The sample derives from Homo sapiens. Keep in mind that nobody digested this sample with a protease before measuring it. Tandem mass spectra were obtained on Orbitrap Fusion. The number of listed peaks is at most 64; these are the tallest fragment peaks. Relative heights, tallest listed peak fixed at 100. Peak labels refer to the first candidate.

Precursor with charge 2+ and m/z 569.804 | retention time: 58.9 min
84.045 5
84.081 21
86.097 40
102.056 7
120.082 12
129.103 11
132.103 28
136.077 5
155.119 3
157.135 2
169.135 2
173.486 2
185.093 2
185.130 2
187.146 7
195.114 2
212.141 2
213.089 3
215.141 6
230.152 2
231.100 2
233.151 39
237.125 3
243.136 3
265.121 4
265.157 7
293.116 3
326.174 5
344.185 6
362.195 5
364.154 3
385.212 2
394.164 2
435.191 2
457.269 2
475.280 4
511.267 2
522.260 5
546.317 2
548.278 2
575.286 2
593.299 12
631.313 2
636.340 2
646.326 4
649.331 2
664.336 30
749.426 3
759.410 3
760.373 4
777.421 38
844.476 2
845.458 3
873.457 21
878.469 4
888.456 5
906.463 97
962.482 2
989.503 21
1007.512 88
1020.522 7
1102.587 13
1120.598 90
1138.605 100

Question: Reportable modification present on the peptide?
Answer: No.

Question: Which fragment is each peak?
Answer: [(84.045, "imm E-H2O"), (84.081, "imm K-NH3"), (86.097, "imm L/I"), (102.056, "imm E"), (132.103, "y1"), (136.077, "imm Y"), (157.135, "internal AL-CO"), (185.130, "internal AL"), (212.141, "b2-H2O"), (213.089, "internal ET-H2O"), (215.141, "y2-H2O"), (230.152, "b2"), (231.100, "internal ET"), (233.151, "y2"), (237.125, "internal TY-CO"), (243.136, "internal LE"), (265.121, "internal TY"), (293.116, "internal YE"), (344.185, "y3-H2O"), (362.195, "y3"), (364.154, "internal YEA"), (385.212, "internal EAAL"), (394.164, "internal TYE"), (435.191, "internal YEAA"), (457.269, "y4-H2O"), (475.280, "y4"), (522.260, "b4"), (546.317, "y5"), (575.286, "b5-H2O"), (593.299, "b5"), (636.340, "a6"), (646.326, "b6-H2O"), (664.336, "b6"), (749.426, "a7"), (759.410, "b7-H2O"), (777.421, "b7"), (878.469, "a8"), (888.456, "b8-H2O"), (906.463, "b8"), (989.503, "b9-H2O"), (1007.512, "b9"), (1138.605, "prec")]

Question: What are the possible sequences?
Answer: KTYEAALETI, 99%